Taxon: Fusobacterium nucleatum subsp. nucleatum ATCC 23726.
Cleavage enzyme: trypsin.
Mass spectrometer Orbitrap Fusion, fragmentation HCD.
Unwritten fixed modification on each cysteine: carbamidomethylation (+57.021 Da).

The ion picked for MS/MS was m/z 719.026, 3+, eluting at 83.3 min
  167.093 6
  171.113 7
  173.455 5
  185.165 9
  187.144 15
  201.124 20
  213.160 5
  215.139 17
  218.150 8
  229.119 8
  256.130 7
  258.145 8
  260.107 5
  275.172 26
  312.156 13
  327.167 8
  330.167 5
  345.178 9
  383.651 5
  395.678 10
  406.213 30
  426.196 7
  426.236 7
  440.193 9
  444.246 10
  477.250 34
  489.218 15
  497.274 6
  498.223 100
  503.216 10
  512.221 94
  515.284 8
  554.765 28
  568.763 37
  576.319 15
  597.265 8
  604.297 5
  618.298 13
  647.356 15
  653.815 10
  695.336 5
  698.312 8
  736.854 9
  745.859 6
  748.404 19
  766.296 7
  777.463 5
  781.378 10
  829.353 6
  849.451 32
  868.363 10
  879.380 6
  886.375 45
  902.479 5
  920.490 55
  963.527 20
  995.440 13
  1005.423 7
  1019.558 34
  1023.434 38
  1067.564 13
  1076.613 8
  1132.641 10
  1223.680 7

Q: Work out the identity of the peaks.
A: y2 218.150; y3 275.172; y4 406.213; y5 477.250; y6 576.319; y7 647.356; y8 748.404; y9 849.451; y10 920.490; y11 1019.558; y12 1132.641; b3 258.145; b4 345.178; b6 597.265; b7 698.312; b8 829.353; b9 886.375; b10 1023.434; b10++ 512.221; b11++ 568.763; b12++ 618.298; b13++ 653.815; y2-NH3 201.124; y10-H2O 902.479; b4-H2O 327.167; b9-H2O 868.363; b10-H2O 1005.423; b10-H2O++ 503.216; b14-H2O++ 695.336; b15-H2O++ 745.859; b16-H2O++ 781.378; a10 995.440; internal GL 171.113; internal LV-CO 185.165; internal LV 213.160; internal AMG 260.107

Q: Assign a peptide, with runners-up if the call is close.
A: {"SGLSDHTMGHLVATTAVAMGAK": "secure, 99%"}

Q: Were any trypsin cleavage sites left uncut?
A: No missed cleavages.

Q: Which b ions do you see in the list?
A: b3, b4, b6, b7, b8, b9, b10, b11, b12 and b13.